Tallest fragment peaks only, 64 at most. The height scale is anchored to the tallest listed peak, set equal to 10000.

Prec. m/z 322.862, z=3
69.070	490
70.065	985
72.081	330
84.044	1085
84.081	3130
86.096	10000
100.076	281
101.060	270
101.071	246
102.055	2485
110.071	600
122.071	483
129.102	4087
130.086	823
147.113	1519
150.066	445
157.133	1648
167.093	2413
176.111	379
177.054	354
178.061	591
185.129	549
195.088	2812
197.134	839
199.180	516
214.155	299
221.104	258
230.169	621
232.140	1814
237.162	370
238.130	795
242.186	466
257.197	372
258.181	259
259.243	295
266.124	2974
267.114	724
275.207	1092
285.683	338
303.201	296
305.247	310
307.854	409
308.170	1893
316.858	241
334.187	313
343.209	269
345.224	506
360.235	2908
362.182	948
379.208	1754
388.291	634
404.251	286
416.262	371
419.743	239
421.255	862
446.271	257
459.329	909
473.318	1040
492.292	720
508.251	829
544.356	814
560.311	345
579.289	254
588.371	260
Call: H(+57.02)ALEALKK, uncertain; (+57.02)-HALEALKK, uncertain
Measured neutral mass: 965.564 Da
Peak labels for the first candidate:
E-18 immonium	84.044
K-17 immonium	84.081
L/I immonium	86.096
E immonium	102.055
H immonium	110.071
y1-18	129.102
y1-17	130.086
y1	147.113
int(AL-28)	157.133
a1	167.093
int(AL)	185.129
y4^2	230.169
a2	238.130
int(LK)	242.186
y2-18	257.197
y2-17	258.181
b2	266.124
y2	275.207
y5-18^2	285.683
p-18^3	316.858
b3	379.208
y3	388.291
y4	459.329
b4	508.251
b5	579.289
y5	588.371

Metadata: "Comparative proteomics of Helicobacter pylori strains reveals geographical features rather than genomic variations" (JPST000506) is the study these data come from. Recorded for this sample: organism: Helicobacter pylori. Peptides were generated by digestion with trypsin.